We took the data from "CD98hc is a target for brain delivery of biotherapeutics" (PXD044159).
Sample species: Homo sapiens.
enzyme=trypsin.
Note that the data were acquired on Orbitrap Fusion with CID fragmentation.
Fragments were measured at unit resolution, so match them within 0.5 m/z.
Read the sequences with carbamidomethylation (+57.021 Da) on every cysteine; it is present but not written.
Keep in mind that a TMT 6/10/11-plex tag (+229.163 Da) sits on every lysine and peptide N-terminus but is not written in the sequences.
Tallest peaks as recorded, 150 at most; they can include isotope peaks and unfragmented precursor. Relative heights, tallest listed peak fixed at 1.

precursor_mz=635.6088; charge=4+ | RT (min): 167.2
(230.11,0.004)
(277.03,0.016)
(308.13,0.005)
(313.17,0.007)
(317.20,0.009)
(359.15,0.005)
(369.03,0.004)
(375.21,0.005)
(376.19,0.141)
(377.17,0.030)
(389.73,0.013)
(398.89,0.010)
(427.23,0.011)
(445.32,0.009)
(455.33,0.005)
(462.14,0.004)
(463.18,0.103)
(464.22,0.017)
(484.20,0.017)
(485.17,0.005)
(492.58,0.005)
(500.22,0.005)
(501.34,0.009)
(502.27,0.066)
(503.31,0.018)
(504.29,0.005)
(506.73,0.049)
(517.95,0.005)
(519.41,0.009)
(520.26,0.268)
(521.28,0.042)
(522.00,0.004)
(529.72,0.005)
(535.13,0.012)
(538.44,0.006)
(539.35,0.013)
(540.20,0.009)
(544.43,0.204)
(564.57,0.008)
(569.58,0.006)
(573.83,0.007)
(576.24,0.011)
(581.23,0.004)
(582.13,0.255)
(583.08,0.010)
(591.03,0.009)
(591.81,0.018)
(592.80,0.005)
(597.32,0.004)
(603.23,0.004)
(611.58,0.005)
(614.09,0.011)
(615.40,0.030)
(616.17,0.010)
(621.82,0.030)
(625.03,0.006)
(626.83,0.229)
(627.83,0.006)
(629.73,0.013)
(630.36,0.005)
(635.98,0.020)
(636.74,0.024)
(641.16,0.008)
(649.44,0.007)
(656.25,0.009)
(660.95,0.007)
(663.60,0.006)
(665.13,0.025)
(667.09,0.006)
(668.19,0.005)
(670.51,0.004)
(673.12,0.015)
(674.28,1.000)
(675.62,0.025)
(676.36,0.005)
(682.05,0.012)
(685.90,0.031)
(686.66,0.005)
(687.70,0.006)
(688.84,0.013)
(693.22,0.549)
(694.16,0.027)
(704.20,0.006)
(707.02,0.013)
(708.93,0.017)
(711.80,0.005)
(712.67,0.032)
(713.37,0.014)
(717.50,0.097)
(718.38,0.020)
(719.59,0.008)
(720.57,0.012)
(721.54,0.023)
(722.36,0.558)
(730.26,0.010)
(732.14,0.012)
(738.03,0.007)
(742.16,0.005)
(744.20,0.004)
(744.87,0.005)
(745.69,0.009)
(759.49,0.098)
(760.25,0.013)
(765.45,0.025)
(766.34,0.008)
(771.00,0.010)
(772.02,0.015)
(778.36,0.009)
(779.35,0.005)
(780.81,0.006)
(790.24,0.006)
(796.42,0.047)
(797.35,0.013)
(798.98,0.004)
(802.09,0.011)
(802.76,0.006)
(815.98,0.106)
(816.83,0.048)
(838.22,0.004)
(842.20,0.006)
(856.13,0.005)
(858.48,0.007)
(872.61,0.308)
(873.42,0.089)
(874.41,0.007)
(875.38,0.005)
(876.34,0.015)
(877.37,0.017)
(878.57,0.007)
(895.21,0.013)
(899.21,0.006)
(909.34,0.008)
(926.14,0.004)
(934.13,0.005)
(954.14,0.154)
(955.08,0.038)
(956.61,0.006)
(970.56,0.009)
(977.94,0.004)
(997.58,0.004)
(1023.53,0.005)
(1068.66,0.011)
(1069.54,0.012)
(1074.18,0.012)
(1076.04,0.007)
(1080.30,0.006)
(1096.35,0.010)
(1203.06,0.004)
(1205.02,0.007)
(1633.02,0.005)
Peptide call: RPELTETADQFILYLGSK
Certainty: 99%
Alternative assignments: none
Modifications: only the fixed ones
Calculated monoisotopic mass: 2538.4099 Da
Precursor mass error: -1.5 ppm
Backbone bonds with an ion: 9 of 17
Organism: Homo sapiens
Neutral mass: 2538.406 Da
Residues the ladder does not order: R1-D9
Peak labels:
| m/z | ion |
|---|---|
| 376.19 | y1 |
| 377.17 | y1 iso1 |
| 463.18 | y2 |
| 464.22 | y2 iso1 |
| 502.27 | y3-H2O |
| 503.31 | y3-H2O iso1 |
| 520.26 | y3 |
| 521.28 | y3 iso1 |
| 615.40 | y4-H2O |
| 621.82 | b9 2+ |
| 685.90 | b10 2+ |
| 759.49 | b11 2+ |
| 796.42 | y5 |
| 797.35 | y5 iso1 |
| 815.98 | b12 2+ |
| 872.61 | b13 2+ |
| 954.14 | b14 2+ |